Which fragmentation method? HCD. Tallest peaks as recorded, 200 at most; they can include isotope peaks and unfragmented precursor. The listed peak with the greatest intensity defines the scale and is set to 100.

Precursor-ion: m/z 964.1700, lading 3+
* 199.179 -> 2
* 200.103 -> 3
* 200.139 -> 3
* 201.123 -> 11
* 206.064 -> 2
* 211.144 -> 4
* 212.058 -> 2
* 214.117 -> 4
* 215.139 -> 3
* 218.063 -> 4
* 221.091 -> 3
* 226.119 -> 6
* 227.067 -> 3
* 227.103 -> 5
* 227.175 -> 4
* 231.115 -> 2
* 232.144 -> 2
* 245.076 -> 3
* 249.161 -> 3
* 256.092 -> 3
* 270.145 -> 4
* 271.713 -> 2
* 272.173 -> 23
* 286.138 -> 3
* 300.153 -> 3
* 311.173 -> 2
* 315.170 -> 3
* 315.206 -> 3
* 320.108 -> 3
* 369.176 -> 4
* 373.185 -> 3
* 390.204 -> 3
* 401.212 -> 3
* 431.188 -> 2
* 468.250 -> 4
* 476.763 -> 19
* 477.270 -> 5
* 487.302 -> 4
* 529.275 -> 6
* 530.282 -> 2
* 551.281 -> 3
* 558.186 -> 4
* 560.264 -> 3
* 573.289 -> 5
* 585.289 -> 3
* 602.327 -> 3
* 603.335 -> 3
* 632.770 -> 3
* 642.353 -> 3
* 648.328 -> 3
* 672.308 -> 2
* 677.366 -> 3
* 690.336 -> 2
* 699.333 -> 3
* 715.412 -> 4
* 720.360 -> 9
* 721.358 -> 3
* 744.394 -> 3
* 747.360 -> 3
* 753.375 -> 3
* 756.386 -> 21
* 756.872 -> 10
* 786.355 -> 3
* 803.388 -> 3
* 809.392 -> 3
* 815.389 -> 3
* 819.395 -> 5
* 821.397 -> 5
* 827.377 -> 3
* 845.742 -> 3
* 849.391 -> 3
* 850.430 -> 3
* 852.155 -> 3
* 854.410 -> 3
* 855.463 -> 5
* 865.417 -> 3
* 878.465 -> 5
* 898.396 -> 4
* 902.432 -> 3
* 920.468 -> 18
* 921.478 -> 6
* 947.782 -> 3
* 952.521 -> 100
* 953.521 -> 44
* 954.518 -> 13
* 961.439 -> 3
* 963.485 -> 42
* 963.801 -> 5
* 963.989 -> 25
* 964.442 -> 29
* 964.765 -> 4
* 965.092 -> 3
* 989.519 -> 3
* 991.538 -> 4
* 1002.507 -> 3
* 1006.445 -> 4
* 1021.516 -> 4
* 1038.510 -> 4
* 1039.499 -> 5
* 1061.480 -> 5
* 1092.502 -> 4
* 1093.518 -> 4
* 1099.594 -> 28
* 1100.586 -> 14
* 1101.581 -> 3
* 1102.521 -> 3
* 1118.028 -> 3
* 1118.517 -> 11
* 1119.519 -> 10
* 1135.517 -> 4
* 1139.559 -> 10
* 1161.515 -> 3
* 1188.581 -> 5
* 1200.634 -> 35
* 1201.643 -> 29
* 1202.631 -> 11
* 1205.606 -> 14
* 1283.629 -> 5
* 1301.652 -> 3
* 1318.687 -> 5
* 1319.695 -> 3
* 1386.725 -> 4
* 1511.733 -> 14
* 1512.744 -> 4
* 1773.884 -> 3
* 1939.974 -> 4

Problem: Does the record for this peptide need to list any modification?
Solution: Yes, it carries deamidation on N9.

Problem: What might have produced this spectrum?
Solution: KDSEIFTVN(deam)GILGESVTFPVNIQEPR
Est. probability: 0.99

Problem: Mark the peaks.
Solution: 272.173 [y2]; 401.212 [y3]; 529.275 [y4]; 642.353 [y5]; 756.386 [y6]; 855.463 [y7]; 952.521 [y8]; 476.763 [y8 2+]; 1099.594 [y9]; 1200.634 [y10]; 1386.725 [y12]; 573.289 [b5]; 720.360 [b6]; 821.397 [b7]; 920.468 [b8]; 1092.502 [b10]; 1205.606 [b11]; 1318.687 [b12]; 468.250 [y8-NH3 2+]; 226.119 [b2-H2O]; 227.103 [b2-NH3]; 803.388 [b7-H2O]; 1188.581 [b11-NH3]; 1301.652 [b12-NH3]; 1773.884 [b17-H2O]; 199.179 [int(IL-CO)]; 201.123 [int(TV)]; 214.117 [int(VN)]; 227.175 [int(IL)]; 286.138 [int(N(deam)GI)]; 300.153 [int(LGE)]; 311.173 [int(PVN)]; 390.204 [int(EIF)]; 530.282 [y4 M+1]; 721.358 [b6 M+1]; 921.478 [b8 M+1]; 953.521 [y8 M+1]; 954.518 [y8 M+2]; 1201.643 [y10 M+1]; 1319.695 [b12 M+1]

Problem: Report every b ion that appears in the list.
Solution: b5, b6, b7, b8, b10, b11 and b12.

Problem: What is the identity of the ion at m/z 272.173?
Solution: Ion y2 is the peak at m/z 272.173: the last 2 residues (PR), charge 1+.

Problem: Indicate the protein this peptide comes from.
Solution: SLAM family member 5 (CD84, Q9UIB8), residues 22 to 47.